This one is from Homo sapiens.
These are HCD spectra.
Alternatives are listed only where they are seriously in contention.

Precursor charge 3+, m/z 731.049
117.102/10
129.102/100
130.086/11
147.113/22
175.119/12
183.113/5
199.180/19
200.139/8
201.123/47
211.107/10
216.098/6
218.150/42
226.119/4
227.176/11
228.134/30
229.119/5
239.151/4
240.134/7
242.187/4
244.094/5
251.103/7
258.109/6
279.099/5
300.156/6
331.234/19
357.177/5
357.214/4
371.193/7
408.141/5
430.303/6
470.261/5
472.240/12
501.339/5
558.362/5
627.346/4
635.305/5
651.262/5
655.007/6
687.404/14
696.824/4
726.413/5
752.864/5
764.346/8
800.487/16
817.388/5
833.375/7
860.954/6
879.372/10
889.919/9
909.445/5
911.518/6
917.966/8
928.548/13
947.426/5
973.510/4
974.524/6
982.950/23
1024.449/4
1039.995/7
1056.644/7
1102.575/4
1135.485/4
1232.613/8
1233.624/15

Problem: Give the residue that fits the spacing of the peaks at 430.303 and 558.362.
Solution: The gap comes to 128.059. The residue that fits is glutamine (Q), residue mass 128.059.

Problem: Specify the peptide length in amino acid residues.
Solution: It has 18 residues.

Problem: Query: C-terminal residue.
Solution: Residue: lysine (K).

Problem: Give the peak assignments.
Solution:
mz,ion
147.113,y1
218.150,y2
331.234,y3
430.303,y4
558.362,y5
687.404,y6
800.487,y7
928.548,y8
1056.644,y9
917.966,y15++
655.007,y16+++
229.119,b2
357.214,b3
472.240,b4
635.305,b5
764.346,b6
879.372,b7
1135.485,b9
752.864,b12++
817.388,b13++
129.102,y1-H2O
130.086,y1-NH3
200.139,y2-H2O
911.518,y8-NH3
909.445,y15-NH3++
211.107,b2-H2O
201.123,a2
216.098,DQ-CO internal
228.134,QV internal
242.187,LK internal
244.094,DQ internal
251.103,DY-CO internal
258.109,EQ internal
279.099,DY internal
357.177,EQV internal
371.193,QLE internal
408.141,DYE internal
470.261,LEQV internal

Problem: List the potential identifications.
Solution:
1. DLKDYEDQQKQLEQVIAK [0.99]